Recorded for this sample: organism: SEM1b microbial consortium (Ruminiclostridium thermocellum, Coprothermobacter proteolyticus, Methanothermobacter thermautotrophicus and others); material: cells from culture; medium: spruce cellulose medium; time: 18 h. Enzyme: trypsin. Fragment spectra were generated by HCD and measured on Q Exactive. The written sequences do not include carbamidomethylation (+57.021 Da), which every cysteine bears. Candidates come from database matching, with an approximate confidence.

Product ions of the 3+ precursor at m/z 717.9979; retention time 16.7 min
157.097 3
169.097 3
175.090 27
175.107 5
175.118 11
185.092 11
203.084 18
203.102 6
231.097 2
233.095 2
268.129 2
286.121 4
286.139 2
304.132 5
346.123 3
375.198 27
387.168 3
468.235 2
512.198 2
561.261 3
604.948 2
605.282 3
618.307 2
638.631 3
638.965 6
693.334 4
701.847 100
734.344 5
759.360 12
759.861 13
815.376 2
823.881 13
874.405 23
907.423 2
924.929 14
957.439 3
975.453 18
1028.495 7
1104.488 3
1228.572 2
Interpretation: AMTTTEDPALACRPFDAER 0.99
Mods: only the fixed ones | Chemical formula: C89H142N26O32S2 | Monoisotopic mass: 2150.9725 Da | Mass error: -0.3 ppm | Explained intensity: 85% | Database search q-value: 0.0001 | Residues the ladder does not order: A1-M2, P8-L10, A11-R13, P14-D16, A17-E18
Fragment matches: 175.118 y1+ +R, 375.198 y3+ +AE, 734.344 y6+ +PFD, 561.261 y9++ +ACR, 701.847 y12++ +PAL, 759.360 y13++ +D, 823.881 y14++ +E, 874.405 y15++ +T, 975.453 y17++ +TT, 203.084 b2+ +AM, 304.132 b3+ +T, 1104.488 y9-NH3+, 693.334 y12-NH3++, 286.121 b3-H2O+, 387.168 b4-H2O+, 175.090 a2+, 169.097 int(PA), 175.107 int(TT-CO), 185.092 int(TT-H2O), 203.102 int(TT), 231.097 int(TE), 233.095 int(MT), 346.123 int(TED), 759.861 y13++ isotope